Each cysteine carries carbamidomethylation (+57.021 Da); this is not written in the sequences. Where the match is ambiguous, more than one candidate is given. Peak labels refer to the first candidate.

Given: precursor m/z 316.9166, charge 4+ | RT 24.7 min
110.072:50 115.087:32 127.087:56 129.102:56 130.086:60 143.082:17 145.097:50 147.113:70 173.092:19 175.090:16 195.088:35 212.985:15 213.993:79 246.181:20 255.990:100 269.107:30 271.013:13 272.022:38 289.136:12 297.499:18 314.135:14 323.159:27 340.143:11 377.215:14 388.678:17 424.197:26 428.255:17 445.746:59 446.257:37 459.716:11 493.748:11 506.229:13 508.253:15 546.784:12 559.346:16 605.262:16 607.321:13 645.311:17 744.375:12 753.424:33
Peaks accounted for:
y1 +K	147.11
y2 +V	246.18
y4 +EA	446.26
y5 +L	559.35
y7 +GH	753.42
y7^2	377.22
y8^2 +H	445.75
y8^3	297.50
y10^2 +AM	546.78
b2 +TA	173.09
y1-H2O	129.10
y1-NH3	130.09
a2	145.10
int(AA-CO)	115.09
int(AA)	143.08
int(HG)	195.09
int(MH)	269.11
int(AMH)	340.14
imm. H	110.07
Sequence: TAAMHGHLEAVK
Chance of being right: 99%
Formula: C54H89N17O16S
Calculated mass: 1263.6394 Da
Precursor error: -1.7 ppm
Explained intensity: 54%
Backbone bonds with an ion: 7 of 11
Taxon: Homo sapiens
Observed mass: 1263.637 Da

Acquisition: Taxonomy: Homo sapiens. Dissociation method: HCD.